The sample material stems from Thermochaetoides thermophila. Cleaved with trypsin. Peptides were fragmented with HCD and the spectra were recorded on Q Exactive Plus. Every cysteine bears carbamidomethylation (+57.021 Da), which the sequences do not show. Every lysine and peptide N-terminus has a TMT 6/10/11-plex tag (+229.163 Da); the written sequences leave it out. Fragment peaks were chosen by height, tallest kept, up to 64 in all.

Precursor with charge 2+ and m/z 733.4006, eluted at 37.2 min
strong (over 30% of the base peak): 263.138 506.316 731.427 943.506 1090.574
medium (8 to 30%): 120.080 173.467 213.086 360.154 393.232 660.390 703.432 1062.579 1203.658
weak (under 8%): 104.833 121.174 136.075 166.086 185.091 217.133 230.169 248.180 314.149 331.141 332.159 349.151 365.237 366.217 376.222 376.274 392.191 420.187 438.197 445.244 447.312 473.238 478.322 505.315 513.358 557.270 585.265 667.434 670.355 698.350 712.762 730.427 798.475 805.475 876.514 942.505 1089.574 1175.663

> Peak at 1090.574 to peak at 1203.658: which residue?
Peak-to-peak difference 113.084; matches leucine or isoleucine (L/I), residue mass 113.084.

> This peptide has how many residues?
The peptide is 11 residues long.

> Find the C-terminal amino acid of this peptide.
Phenylalanine, i.e. F.

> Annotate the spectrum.
- 166.086: y1 +F
- 263.138: y2 +P
- 376.222: y3 +I
- 393.232: b1 +Y
- 506.316: b2 +L
- 660.390: b4 +PG
- 731.427: b5 +A
- 943.506: b7 +PD
- 1090.574: b8 +F
- 1203.658: b9 +I
- 365.237: a1
- 478.322: a2
- 703.432: a5
- 1062.579: a8
- 1175.663: a9
- 185.091: PD-CO internal
- 213.086: PD internal
- 360.154: PDF internal
- 438.197: PGAPD internal
- 473.238: PDFI internal
- 585.265: PGAPDF internal
- 120.080: immonium F
- 136.075: immonium Y
- 230.169: whole tag

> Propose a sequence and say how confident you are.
{"YLPGAPDFIPF": "99%"}

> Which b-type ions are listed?
b1, b2, b4, b5, b7, b8 and b9.